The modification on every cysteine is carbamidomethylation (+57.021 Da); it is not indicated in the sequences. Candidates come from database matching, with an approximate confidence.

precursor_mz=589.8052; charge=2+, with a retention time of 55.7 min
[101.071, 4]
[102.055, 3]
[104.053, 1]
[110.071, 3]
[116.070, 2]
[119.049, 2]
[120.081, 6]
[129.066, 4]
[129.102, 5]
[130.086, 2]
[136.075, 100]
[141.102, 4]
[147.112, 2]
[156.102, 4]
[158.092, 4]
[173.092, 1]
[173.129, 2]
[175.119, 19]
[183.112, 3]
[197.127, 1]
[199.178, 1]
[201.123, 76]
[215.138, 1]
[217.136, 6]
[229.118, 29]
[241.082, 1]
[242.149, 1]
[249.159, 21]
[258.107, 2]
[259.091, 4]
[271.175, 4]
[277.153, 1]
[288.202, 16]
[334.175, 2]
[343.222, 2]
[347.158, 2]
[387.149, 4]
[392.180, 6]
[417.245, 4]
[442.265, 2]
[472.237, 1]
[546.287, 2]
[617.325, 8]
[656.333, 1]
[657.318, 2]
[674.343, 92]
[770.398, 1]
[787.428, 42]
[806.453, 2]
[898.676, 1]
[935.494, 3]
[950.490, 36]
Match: DIYIGAEELR (0.99)
Modified residues: none
Molecular formula: C52H83N13O18
Calculated mass: 1177.5979 Da
Precursor error: -1.7 ppm
Matched intensity: 89%
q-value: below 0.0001
Protein match: Signal peptidase I (HMPREF9195_00107, A0AA87NSA9)
Protein positions: 326-335
Neutral mass: 1177.596 Da
Order not fixed by the main ion series: D1-I2
Peak labels: 175.119 [y1]; 288.202 [y2]; 417.245 [y3]; 546.287 [y4]; 617.325 [y5]; 674.343 [y6]; 787.428 [y7]; 950.490 [y8]; 229.118 [b2]; 392.180 [b3]; 158.092 [y1-NH3]; 271.175 [y2-NH3]; 656.333 [y6-H2O]; 657.318 [y6-NH3]; 770.398 [y7-NH3]; 201.123 [a2]; 101.071 [int GA-CO]; 129.066 [int GA]; 241.082 [int EE-H2O]; 242.149 [int IGA]; 249.159 [int IY-CO]; 258.107 [int GAE]; 259.091 [int EE]; 277.153 [int IY]; 334.175 [int YIG]; 387.149 [int GAEE]; 102.055 [immonium E]; 136.075 [immonium Y]

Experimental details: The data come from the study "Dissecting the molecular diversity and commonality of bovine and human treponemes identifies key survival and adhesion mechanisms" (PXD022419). The sample: material: cell pellet. Proteins were cut into peptides with trypsin. Which instrument? Q Exactive.